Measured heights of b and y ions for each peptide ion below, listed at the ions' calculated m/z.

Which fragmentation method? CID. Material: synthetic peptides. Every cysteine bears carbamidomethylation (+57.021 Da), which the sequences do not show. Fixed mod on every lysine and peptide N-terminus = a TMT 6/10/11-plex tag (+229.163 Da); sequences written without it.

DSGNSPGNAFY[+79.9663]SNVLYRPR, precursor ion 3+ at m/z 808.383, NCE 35
272.172	10	y2
296.172	5	y4^2
345.197	8	b1
352.714	32	y5^2
402.248	6	y6^2
428.273	8	y3
432.229	2	b2
459.269	8	y7^2
489.251	3	b3
502.785	16	y8^2
591.336	9	y4
603.294	14	b4
624.300	5	y9^2
690.326	32	b5
697.834	12	y10^2
704.420	16	y5
733.353	10	y11^2
787.378	100	b6
790.375	9	y12^2
818.885	10	y13^2
844.400	6	b7
867.412	28	y14^2
910.928	4	y15^2
917.532	2	y7
958.443	13	b8
996.460	3	y17^2
1004.564	4	y8
1029.480	14	b9
1039.976	14	y18^2
1076.489	31	b17^2
1125.015	5	b18^2
1176.548	7	b10
1247.593	12	y9
1394.662	7	y10
1419.578	5	b11
1465.699	2	y11
1620.653	3	b13
1719.721	6	b14
1832.805	2	b15

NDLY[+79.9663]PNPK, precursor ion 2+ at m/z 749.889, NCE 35
344.213	17	b1
376.276	10	y1
459.240	89	b2
473.328	98	y2
572.324	30	b3
587.371	3	y3
684.424	100	y4
815.354	77	b4
912.407	2	b5
927.454	20	y5
1026.449	52	b6
1040.538	47	y6
1123.502	3	b7
1155.565	9	y7

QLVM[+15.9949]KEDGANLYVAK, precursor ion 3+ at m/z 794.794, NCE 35
358.229	7	b1
376.276	13	y1
447.313	20	y2
546.381	20	y3
570.381	13	b3
602.362	13	b6^2
659.876	100	b7^2
709.445	33	y4
723.905	13	b9^2
780.926	13	b10^2
822.529	7	y5
837.468	27	b11^2
919.000	27	b12^2
936.572	13	y6
968.534	13	b13^2
1004.053	13	b14^2
1013.076	13	y14^2
1064.630	60	y8

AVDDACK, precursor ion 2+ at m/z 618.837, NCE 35
301.207	24	b1
376.276	18	y1
400.276	20	b2
515.303	100	b3
536.306	16	y2
607.344	96	y3
630.330	92	b4
701.367	10	b5
722.370	87	y4
837.397	31	y5
861.397	7	b6
936.466	26	y6

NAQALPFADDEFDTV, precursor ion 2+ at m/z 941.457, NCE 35
415.250	3	b2
481.229	2	y4
543.309	11	b3
614.346	18	b4
725.299	7	y6
727.430	100	b5
824.483	25	b6
840.326	5	y7
911.363	9	y8
971.551	8	b7
1042.588	8	b8
1155.484	64	y10
1157.615	6	b9
1268.568	8	y11
1339.605	3	y12
1401.685	3	b11
1467.664	1	y13
1548.753	2	b12

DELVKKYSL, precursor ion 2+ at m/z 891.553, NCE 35
345.197	9	b1
474.240	8	b2
522.329	2	b5^2
548.860	3	y5^2
587.324	7	b3
598.394	4	y6^2
654.936	8	y7^2
686.392	7	b4
700.958	26	b6^2
719.458	100	y8^2
739.455	7	y4
782.489	31	b7^2
826.005	22	b8^2
1043.650	5	b5
1096.713	7	y5
1195.781	3	y6
1308.865	3	y7
1437.908	3	y8

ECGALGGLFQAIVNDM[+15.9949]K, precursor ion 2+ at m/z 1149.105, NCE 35
376.276	50	y1
523.311	50	y2
647.302	50	b4
740.905	25	y11^2
752.381	25	y4
760.386	25	b5
817.408	25	b6
851.449	25	y5
987.513	50	b8
1035.571	50	y7
1134.582	75	b9
1262.640	75	b10
1310.698	25	y9
1333.677	25	b11
1423.782	25	y10
1446.761	75	b12
1537.825	25	y12
1545.830	50	b13
1774.900	100	b15
1921.935	25	b16

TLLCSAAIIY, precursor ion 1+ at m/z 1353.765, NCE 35
444.302	2	b2
557.386	6	b3
717.417	7	b4
804.449	10	b5
875.486	25	b6
946.523	76	b7
1059.607	100	b8
1172.691	91	b9

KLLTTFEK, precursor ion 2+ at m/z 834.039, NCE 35
376.276	54	y1
377.221	6	y4^2
457.826	2	b4^2
505.318	24	y2
508.349	4	b5^2
581.884	5	b6^2
587.428	100	b1
646.405	18	b7^2
652.387	36	y3
700.512	50	b2
753.434	46	y4
813.596	53	b3
854.482	56	y5
914.644	28	b4
967.566	58	y6
1015.692	20	b5
1080.650	94	y7
1162.760	17	b6
1291.803	67	b7